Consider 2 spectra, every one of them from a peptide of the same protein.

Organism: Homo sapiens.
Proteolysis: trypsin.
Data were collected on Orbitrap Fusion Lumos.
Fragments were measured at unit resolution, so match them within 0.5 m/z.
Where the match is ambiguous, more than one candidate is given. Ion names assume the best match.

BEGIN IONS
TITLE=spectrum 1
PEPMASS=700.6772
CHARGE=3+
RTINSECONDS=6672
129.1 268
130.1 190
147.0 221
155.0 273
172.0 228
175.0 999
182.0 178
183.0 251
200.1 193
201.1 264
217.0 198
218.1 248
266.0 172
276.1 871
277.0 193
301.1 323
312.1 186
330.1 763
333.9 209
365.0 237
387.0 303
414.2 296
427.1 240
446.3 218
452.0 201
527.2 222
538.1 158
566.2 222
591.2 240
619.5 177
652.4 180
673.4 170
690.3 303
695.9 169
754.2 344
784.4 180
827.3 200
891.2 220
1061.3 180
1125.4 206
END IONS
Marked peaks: [(330.1, "b(3)-NH3+"), (754.2, "y(6)+"), (387.0, "b(4)-NH3+"), (201.1, "y(2)-NH3+"), (183.0, "b(2)-NH3+ or y(3)++"), (218.1, "y(2)+"), (591.2, "y(5)+"), (365.0, "y(3)+"), (172.0, "a(2)+"), (566.2, "y(14)+++"), (147.0, "y(1)+"), (891.2, "y(7)+"), (446.3, "y(7)++"), (1125.4, "y(9)+"), (200.1, "b(2)+ or y(2)-H2O+"), (784.4, "y(13)++"), (182.0, "b(2)-H2O+"), (619.5, "y(10)++")]
Candidate: QAM[Oxidation]GELSELSFHYLIM[Oxidation]AK - firm

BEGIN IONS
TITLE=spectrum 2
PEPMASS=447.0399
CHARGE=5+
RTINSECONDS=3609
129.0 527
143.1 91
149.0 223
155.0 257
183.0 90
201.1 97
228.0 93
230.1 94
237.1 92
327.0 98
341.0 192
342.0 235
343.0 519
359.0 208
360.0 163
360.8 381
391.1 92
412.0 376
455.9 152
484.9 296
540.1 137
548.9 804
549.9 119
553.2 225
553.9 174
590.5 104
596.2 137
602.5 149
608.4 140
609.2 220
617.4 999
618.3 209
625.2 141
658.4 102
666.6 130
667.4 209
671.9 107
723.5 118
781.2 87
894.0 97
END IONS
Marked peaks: [(617.4, "y(9)++"), (548.9, "y(8)++"), (129.0, "y(1)-H2O+"), (412.0, "y(9)+++"), (455.9, "y(7)++"), (625.2, "y(5)+"), (608.4, "y(5)-NH3+ or y(9)-H2O++"), (723.5, "y(11)++"), (201.1, "b(2)+"), (183.0, "b(2)-H2O+")]
Candidate: EAVKEDNLVHWERPQRPK - firm

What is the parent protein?
Pregnancy zone protein (PZP, P20742).

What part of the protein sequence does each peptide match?
QAMGELSELSFHYLIMAK (481-498), EAVKEDNLVHWERPQRPK (1179-1196).

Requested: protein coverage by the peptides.
They cover 36 of 1482 residues (2%).